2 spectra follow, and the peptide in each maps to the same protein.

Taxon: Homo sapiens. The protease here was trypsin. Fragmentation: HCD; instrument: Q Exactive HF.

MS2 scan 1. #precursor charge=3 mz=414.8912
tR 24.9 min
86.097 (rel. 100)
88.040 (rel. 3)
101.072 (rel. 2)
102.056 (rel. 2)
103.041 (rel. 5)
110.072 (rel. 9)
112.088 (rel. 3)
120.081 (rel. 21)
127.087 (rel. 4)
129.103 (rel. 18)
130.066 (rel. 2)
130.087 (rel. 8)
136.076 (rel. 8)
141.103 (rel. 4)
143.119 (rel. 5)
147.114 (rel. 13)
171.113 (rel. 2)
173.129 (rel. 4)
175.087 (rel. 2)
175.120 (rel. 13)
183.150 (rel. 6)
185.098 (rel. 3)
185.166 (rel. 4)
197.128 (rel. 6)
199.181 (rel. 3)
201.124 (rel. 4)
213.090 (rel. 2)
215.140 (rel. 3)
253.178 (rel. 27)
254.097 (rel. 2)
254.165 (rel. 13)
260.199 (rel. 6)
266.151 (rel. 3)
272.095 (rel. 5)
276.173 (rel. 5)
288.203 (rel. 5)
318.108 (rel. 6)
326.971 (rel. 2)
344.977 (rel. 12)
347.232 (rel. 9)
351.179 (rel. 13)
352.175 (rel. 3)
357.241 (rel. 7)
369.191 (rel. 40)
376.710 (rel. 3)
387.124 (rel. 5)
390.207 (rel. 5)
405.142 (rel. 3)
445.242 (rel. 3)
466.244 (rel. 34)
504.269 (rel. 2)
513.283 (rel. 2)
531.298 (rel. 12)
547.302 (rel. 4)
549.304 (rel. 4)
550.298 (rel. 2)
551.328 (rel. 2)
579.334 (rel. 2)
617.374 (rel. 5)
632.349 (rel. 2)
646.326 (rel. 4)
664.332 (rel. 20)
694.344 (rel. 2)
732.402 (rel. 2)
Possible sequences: {"RPDPIDW[+15.9949]SLK": 0.90}
Fragment matches: 86.097 = immonium L/I, 369.191 = b3, 466.244 = b4, 664.332 = y5, 129.103 = y1-H2O, 147.114 = y1, 254.165 = b2, 351.179 = b3-H2O, 531.298 = y4-H2O, 347.232 = y3, 130.087 = y1-NH3, 260.199 = y2, 318.108 = int DW[+15.9949], 549.304 = y4, 201.124 = int SL, 173.129 = int SL-CO, 646.326 = y5-H2O, 88.040 = immonium D, 266.151 = y4-H2O++, 405.142 = int DW[+15.9949]S, 112.088 = immonium R-NH3, 185.098 = b3++, 213.090 = int PD, 579.334 = b5, 694.344 = b6

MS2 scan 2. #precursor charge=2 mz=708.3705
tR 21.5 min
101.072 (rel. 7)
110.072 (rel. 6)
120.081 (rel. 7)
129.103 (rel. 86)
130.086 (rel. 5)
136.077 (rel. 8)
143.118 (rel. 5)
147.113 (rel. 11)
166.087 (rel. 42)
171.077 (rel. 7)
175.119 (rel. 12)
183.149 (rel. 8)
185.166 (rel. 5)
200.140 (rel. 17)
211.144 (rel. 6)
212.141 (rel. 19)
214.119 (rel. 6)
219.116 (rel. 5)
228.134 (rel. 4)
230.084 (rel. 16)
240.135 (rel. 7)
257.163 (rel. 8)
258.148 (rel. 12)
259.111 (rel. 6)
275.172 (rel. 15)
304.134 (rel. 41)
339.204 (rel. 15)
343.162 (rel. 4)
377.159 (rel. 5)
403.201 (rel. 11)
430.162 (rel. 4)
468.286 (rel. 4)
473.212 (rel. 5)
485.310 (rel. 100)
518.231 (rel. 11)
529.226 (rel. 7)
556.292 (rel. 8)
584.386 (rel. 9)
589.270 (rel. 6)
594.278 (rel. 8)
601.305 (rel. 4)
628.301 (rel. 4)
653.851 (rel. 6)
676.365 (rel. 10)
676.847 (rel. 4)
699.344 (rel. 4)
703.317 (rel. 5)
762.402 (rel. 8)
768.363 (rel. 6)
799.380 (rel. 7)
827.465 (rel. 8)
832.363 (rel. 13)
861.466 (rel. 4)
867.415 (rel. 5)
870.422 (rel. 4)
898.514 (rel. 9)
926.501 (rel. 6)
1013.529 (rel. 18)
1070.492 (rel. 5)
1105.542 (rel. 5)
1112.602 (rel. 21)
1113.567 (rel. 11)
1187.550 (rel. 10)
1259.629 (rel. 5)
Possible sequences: {"[+57.0215]-VM[+15.9949]VDANEVPIQK": 0.90}
Fragment matches: 485.310 = y4, 129.103 = a1, 304.134 = b2, 1112.602 = y10, 1013.529 = y9, 339.204 = b3-CH4SO, 275.172 = y2, 832.363 = b7, 258.148 = y2-NH3, 147.113 = y1, 403.201 = b3, 518.231 = b4, 676.365 = parent-CH4SO++, 898.514 = y8, 584.386 = y5, 183.149 = int PI-CO, 257.163 = y2-H2O, 827.465 = y7, 101.072 = immonium Q, 240.135 = b2-CH4SO, 211.144 = int PI, 589.270 = b5, 1259.629 = y11, 130.086 = y1-NH3, 703.317 = b6, 430.162 = int DANE, 468.286 = y4-NH3, 343.162 = int NEV

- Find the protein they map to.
  Glycine amidinotransferase, mitochondrial (GATM, P50440).

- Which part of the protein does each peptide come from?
  RPDPIDWSLK (143-152), VMVDANEVPIQK (370-381).

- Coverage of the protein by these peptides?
  covered=22; length=423 residues; coverage=5%